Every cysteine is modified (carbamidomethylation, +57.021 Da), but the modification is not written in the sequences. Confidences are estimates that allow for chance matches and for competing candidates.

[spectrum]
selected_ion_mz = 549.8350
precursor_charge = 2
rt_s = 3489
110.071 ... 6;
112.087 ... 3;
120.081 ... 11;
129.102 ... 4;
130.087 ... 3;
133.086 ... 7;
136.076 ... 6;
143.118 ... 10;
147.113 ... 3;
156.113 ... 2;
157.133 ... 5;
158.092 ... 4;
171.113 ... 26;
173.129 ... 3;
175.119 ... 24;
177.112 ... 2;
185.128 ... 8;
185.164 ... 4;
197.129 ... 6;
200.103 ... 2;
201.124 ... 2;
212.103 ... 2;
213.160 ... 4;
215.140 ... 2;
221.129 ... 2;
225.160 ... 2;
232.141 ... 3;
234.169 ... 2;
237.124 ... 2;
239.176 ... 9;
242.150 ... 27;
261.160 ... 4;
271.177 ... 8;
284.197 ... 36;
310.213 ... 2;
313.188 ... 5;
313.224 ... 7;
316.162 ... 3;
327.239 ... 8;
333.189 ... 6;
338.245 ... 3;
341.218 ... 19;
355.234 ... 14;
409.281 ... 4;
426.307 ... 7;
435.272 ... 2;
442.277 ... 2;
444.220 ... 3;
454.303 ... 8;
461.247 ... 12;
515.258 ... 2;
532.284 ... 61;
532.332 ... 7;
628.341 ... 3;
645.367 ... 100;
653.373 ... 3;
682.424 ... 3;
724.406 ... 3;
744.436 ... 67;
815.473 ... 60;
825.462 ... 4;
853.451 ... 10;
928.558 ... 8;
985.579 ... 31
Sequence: IGLAVIAQTGR, probability 0.99
Mods: none
Chemical formula: C48H87N15O14
Error: -0.2 ppm
Matched intensity: 81%
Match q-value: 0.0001
Organism: Dehalobacter restrictus
Residues the ladder does not order: none
Explained peaks: 112.087 is immonium R-NH3 | 143.118 is a2 | 157.133 is int. LA-CO | 158.092 is y1-NH3 | 171.113 is b2 | 175.119 is y1 | 185.128 is int. LA | 185.164 is int. VI-CO | 200.103 is int. AQ | 213.160 is int. VI | 232.141 is y2 | 242.150 is int. GLA | 284.197 is b3 | 313.188 is int. IAQ | 316.162 is y3-NH3 | 327.239 is a4 | 333.189 is y3 | 341.218 is int. GLAV | 355.234 is b4 | 426.307 is a5 | 444.220 is y4-NH3 | 454.303 is b5 | 461.247 is y4 | 515.258 is y5-NH3 | 532.284 is y5 | 628.341 is y6-NH3 | 645.367 is y6 | 744.436 is y7 | 815.473 is y8 | 928.558 is y9 | 985.579 is y10

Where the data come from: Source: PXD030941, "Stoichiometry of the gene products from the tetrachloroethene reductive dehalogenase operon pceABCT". The sample was sourced from Dehalobacter restrictus. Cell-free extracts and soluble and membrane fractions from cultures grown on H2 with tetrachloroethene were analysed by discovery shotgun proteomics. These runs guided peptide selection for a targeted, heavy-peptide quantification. Proteins were proteolysed with trypsin. These are HCD spectra acquired on Orbitrap Exploris 480.